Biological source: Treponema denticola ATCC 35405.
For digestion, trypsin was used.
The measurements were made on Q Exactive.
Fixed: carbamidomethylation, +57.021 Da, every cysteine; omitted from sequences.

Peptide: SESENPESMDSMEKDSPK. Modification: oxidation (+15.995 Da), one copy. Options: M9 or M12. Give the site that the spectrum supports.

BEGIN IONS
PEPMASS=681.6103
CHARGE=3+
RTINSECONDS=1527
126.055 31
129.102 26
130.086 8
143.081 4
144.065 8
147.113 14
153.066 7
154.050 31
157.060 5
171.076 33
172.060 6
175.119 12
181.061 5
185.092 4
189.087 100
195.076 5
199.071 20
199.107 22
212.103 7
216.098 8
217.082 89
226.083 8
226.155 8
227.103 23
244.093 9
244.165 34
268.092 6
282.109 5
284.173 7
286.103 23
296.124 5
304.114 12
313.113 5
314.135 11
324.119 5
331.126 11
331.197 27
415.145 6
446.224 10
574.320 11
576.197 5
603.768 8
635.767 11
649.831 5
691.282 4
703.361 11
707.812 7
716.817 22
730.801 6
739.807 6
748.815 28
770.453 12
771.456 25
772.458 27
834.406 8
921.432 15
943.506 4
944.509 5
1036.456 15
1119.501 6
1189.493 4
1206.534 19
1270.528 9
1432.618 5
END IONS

The modified residue is M9: SESENPESM[Oxidation]DSMEKDSPK. With the modification on M9 there is a fit to y(7) at 834.406, y(8) at 921.432 and y(9) at 1036.456; with it on M12 there is not.

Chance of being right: 0.99
What each peak is: 129.102 [y(1)-H2O] | 130.086 [y(1)-NH3] | 147.113 [y(1)] | 185.092 [internal SP] | 189.087 [a(2)] | 199.071 [b(2)-H2O] | 199.107 [internal PE-CO] | 212.103 [internal NP] | 216.098 [internal EN-CO] | 217.082 [b(2)] | 226.083 [internal EN-H2O] | 226.155 [y(2)-H2O] | 227.103 [internal PE] | 244.093 [internal EN] | 244.165 [y(2)] | 286.103 [b(3)-H2O] | 296.124 [internal PES-H2O] | 304.114 [b(3)] | 313.113 [internal SEN-H2O] | 314.135 [internal PES] | 331.126 [internal SEN] | 331.197 [y(3)] | 415.145 [b(4)-H2O] | 446.224 [y(4)] | 574.320 [y(5)] | 576.197 [internal PESM[Oxidation]D] | 603.768 [y(11)-CH4SO 2+] | 635.767 [y(11) 2+] | 691.282 [y(12)-H2O 2+] | 703.361 [y(6)] | 716.817 [y(13)-CH4SO 2+] | 739.807 [y(13)-H2O 2+] | 748.815 [y(13) 2+] | 834.406 [y(7)] | 921.432 [y(8)] | 1036.456 [y(9)] | 1119.501 [y(10)-CH4SO] | 1206.534 [y(11)-CH4SO] | 1270.528 [y(11)] | 1432.618 [y(13)-CH4SO]